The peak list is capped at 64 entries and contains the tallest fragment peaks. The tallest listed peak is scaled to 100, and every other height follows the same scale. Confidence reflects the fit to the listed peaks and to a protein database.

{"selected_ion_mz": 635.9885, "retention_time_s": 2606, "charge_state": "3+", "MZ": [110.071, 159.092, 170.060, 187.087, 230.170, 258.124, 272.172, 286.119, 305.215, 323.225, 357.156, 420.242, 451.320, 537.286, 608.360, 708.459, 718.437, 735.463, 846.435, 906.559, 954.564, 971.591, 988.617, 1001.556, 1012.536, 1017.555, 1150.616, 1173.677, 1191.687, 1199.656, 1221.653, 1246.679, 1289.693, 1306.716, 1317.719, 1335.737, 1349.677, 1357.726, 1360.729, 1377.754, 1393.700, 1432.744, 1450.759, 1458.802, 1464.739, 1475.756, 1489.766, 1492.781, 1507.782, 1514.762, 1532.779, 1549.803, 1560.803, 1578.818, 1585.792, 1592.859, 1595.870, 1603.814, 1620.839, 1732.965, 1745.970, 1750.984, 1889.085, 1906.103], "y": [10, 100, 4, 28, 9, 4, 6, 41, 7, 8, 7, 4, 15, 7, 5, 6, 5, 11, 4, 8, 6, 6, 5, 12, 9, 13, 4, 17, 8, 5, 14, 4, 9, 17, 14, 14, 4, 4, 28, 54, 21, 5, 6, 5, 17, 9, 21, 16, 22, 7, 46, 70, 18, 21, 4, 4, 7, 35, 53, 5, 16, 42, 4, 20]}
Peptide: [+42.0106]-GWAGDAGC[+57.0215]TPRPPIRPR
Reliability: confident, 99%
Elemental formula: C82H128N28O23S
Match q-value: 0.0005
Precursor neutral mass: 1904.944 Da
What each peak is: [(159.09, "immonium W"), (258.12, "a(2)"), (272.17, "y(2)"), (286.12, "b(2)"), (357.16, "b(3)"), (718.44, "y(6)-NH3"), (735.46, "y(6)"), (971.59, "y(8)-NH3"), (988.62, "y(8)"), (1289.69, "y(11)-NH3"), (1306.72, "y(11)"), (1360.73, "y(12)-NH3"), (1377.75, "y(12)"), (1475.76, "y(13)-NH3"), (1492.78, "y(13)"), (1532.78, "y(14)-NH3"), (1549.80, "y(14)"), (1603.81, "y(15)-NH3"), (1620.84, "y(15)")]

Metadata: The specimen is from Rattus norvegicus. The digestion used trypsin. These spectra were measured on Q Exactive HF.